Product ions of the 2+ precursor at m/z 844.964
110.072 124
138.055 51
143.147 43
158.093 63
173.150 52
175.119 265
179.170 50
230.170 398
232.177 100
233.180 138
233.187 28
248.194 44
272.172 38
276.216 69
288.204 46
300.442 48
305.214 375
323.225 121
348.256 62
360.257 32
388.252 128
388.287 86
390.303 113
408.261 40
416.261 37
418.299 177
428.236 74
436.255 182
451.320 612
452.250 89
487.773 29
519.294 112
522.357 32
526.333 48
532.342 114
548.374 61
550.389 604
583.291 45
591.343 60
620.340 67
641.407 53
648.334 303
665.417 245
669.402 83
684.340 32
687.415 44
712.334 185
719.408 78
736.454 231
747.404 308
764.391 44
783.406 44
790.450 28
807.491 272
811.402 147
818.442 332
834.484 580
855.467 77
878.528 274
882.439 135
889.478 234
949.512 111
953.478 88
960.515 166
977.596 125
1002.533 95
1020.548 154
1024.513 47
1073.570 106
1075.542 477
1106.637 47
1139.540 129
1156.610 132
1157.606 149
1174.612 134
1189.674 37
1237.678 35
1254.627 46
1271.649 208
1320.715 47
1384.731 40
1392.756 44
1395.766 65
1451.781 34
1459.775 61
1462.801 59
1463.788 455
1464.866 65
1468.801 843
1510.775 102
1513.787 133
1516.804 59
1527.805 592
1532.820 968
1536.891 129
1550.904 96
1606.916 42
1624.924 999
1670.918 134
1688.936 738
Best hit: [+304.2071]-M[+15.9949]MEVAAADVK[+304.2071] [likely] or [+304.2071]-MM[+15.9949]EVAAADVK[+304.2071] [unlikely]
Source protein: Cytosolic non-specific dipeptidase (CNDP2, Q96KP4)
Residues: 44-53
Ions assigned (first sequence): 451.320 y1 | 550.389 y2 | 665.417 y3 | 736.454 y4 | 807.491 y5 | 878.528 y6 | 977.596 y7 | 1106.637 y8 | 1237.678 y9 | 452.250 b1 | 583.291 b2 | 712.334 b3 | 811.402 b4 | 882.439 b5 | 953.478 b6 | 1024.513 b7 | 1139.540 b8 | 519.294 b2-CH4SO | 648.334 b3-CH4SO | 747.404 b4-CH4SO | 818.442 b5-CH4SO | 889.478 b6-CH4SO | 960.515 b7-CH4SO | 1075.542 b8-CH4SO | 1174.612 b9-CH4SO | 684.340 a3 | 783.406 a4 | 305.214 whole tag

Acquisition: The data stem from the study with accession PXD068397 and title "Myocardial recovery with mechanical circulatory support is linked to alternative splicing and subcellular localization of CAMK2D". The sample was obtained from Homo sapiens. The sample was digested using trypsin. Run on Q Exactive HF-X. Fragment m/z values are singly charged equivalents where a charge could be assigned, and as recorded otherwise.